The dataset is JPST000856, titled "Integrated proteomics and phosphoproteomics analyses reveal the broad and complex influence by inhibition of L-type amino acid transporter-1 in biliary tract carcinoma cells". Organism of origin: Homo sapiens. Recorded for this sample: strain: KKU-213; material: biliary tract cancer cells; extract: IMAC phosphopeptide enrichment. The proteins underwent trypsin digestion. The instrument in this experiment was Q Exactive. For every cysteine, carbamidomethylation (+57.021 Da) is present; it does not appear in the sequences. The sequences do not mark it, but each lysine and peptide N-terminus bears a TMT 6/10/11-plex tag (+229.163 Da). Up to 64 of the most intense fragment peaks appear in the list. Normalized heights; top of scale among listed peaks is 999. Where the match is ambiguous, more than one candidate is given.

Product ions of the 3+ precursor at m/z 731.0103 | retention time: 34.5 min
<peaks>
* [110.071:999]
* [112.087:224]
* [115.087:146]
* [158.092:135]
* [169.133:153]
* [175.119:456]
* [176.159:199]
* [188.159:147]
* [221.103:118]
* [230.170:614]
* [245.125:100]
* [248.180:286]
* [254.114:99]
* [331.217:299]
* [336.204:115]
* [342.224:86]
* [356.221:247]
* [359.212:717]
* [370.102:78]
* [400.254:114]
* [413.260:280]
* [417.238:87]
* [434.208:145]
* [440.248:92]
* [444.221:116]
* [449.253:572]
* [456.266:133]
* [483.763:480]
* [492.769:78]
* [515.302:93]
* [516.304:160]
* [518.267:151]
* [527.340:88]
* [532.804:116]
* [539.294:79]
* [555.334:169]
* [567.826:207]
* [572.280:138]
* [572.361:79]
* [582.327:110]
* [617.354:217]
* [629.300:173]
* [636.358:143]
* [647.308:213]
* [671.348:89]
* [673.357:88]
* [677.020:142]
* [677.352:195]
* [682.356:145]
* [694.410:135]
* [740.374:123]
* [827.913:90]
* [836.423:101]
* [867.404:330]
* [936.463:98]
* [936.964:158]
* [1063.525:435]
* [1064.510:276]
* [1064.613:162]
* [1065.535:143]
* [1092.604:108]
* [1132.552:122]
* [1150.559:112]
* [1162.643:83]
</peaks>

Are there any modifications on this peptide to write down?
Yes. To be listed: phosphorylation on S7 and oxidation on M11.

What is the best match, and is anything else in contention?
EPVRADS(ph)PVHM(ox)EQQSR
Conf.: 0.99
Competing matches: nothing close

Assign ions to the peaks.
mz,ion
110.071,H immonium
112.087,R-NH3 immonium
158.092,y1-NH3
175.119,y1
230.170,intact tag
245.125,y2-NH3
331.217,a1
356.221,b4++
359.212,b1
440.248,b6-H2O++
449.253,b6++
456.266,b2
483.763,b7-H3PO4++
518.267,y4
527.340,a3
539.294,int. PVRAD
555.334,b3
629.300,y5-H2O
647.308,y5
694.410,b4-NH3
867.404,y7-CH4SO
1063.525,y9-CH4SO
1162.643,b9-H3PO4

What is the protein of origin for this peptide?
Mediator of RNA polymerase II transcription subunit 26 (MED26, O95402), residues 441 to 456.

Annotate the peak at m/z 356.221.
The peak at m/z 356.221 is the ion b4++, which here means the first 4 residues (EPVR), charge 2+.

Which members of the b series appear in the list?
b1, b2, b3, b4 and b6.

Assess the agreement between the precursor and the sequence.
A theoretical m/z of 731.0103 puts the error at 0.0 ppm.